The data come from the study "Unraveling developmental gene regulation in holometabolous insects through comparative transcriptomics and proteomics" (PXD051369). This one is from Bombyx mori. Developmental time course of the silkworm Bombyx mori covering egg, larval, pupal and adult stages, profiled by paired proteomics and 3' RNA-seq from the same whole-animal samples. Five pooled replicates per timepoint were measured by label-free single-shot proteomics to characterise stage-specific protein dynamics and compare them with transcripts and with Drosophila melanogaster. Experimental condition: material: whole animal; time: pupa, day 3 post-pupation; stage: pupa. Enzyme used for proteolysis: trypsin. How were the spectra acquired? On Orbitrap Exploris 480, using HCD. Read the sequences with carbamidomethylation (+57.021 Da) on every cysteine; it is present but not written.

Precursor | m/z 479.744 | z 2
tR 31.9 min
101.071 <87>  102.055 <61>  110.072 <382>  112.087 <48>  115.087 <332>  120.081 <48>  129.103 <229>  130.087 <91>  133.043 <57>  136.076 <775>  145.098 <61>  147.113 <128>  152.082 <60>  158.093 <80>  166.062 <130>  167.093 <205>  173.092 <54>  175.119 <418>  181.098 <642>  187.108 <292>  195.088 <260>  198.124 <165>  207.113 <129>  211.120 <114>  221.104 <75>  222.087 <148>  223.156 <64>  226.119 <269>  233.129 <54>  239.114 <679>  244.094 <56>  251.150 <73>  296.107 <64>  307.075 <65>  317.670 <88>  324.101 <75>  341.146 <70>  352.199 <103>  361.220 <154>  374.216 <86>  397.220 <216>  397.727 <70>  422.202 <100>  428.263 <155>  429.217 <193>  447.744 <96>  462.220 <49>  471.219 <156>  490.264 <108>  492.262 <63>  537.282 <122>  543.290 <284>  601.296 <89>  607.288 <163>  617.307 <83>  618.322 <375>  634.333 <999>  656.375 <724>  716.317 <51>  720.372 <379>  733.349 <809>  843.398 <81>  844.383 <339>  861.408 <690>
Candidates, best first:
1. THLDM[Oxidation]IGR: 99%
Formula: C39H67N13O13S
Calculated monoisotopic mass: 957.4702 Da
Explained intensity: 31%
Bond coverage: 5 of 7
Protein: Myofilin variant A (778476, A0A8R2C704)
Location: 4-11
Species: Bombyx mori
Precursor neutral mass: 957.473 Da
Order not shown by the fragments: M5-G7
Identified fragments: y1 = 175.119; y4 = 492.262; y5 = 607.288; y6 = 720.372; y7++ = 429.217; b2 = 239.114; b3 = 352.199; y1-NH3 = 158.093; y4-CH4SO = 428.263; y5-CH4SO = 543.290; y6-CH4SO = 656.375; y7-CH4SO++ = 397.220; b2-H2O = 221.104; a2 = 211.120; p-CH4SO++ = 447.744; imm H = 110.072; imm R-NH3 = 112.087